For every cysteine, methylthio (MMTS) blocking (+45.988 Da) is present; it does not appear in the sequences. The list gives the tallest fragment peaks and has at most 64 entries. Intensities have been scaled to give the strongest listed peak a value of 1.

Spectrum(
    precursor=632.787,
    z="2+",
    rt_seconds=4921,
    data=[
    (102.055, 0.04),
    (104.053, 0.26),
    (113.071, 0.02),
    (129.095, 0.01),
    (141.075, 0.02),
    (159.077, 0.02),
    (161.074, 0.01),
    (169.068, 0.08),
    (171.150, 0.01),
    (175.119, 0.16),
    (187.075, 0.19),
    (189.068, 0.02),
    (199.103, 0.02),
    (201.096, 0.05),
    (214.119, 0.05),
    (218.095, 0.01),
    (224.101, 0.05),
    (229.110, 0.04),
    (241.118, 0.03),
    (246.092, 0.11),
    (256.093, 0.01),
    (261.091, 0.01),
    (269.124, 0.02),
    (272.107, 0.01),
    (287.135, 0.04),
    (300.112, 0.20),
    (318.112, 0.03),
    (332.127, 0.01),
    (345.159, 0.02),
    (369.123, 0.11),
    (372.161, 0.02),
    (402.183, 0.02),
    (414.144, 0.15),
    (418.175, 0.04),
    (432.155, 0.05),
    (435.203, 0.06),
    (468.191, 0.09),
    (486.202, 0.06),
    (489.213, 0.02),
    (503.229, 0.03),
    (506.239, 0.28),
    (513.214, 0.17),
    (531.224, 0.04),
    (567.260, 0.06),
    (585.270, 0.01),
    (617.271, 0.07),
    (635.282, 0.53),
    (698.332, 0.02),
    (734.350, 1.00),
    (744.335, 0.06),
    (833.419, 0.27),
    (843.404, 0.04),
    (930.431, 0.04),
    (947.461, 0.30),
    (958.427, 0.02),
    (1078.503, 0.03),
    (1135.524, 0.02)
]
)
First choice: EGMNVVEAMER
Match confidence: 99%
Modified residues: none
Calculated monoisotopic mass: 1263.5588 Da
Explained intensity: 76%
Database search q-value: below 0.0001
Order not fixed by the main ion series: M9-E10
Fragment ions: 102.06 a1; 104.05 imm M; 159.08 a2; 161.07 int GM-CO; 175.12 y1; 189.07 int GM; 214.12 int NV; 218.10 int MN-CO; 246.09 int MN; 261.09 int ME; 287.14 y2-NH3; 318.11 b3; 332.13 int EAM; 345.16 int MNV; 402.18 int GMNV; 414.14 b4-H2O; 418.18 y3-NH3; 432.16 b4; 435.20 y3; 489.21 y4-NH3; 503.23 a5; 506.24 y4; 513.21 b5-H2O; 531.22 b5; 617.27 y5-H2O; 635.28 y5; 734.35 y6; 833.42 y7; 930.43 y8-NH3; 947.46 y8; 1078.50 y9; 1135.52 y10

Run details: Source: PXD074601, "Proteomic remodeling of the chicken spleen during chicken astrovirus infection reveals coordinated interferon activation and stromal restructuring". Sample from Gallus gallus. Sample details: strain: specific-pathogen-free White Leghorn; material: spleen; time: 4 days post-infection. Proteolysis was carried out with trypsin. The data come from Q Exactive.